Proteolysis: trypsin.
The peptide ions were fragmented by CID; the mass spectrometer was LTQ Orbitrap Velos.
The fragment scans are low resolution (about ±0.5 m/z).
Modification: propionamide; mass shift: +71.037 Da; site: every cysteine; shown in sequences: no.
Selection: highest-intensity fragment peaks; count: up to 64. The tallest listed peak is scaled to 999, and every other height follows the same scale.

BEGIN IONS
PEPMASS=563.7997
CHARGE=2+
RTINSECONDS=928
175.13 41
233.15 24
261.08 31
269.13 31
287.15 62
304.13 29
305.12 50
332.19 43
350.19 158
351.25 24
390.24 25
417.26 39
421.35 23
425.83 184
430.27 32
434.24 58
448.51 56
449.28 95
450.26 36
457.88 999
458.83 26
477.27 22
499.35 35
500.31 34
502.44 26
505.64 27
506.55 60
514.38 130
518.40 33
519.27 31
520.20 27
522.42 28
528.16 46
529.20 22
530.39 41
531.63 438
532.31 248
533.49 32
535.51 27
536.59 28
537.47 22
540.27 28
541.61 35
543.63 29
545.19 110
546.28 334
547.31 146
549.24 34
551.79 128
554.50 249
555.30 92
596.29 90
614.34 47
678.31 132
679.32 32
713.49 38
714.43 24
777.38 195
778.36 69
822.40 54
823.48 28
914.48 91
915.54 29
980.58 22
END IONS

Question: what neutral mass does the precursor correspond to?
Neutral mass: 1125.585 Da; formula: (m/z − 1.00728) × 2.

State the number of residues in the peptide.
Residues: 10.

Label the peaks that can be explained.
287.15 -> y3-H2O; 305.12 -> y3; 332.19 -> b3-H2O; 350.19 -> b3; 351.25 -> b3 isotope; 417.26 -> y4-NH3; 421.35 -> a4; 434.24 -> y4; 449.28 -> b4; 450.26 -> b4 isotope; 457.88 -> y8²⁺; 514.38 -> y9²⁺; 596.29 -> b5; 678.31 -> y6; 679.32 -> y6 isotope; 777.38 -> y7; 778.36 -> y7 isotope; 822.40 -> b7; 823.48 -> b7 isotope; 914.48 -> y8; 915.54 -> y8 isotope; 980.58 -> b9

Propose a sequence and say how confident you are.
VLHVM(ox)PETGK (secure)

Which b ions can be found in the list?
b3, b4, b5, b7 and b9.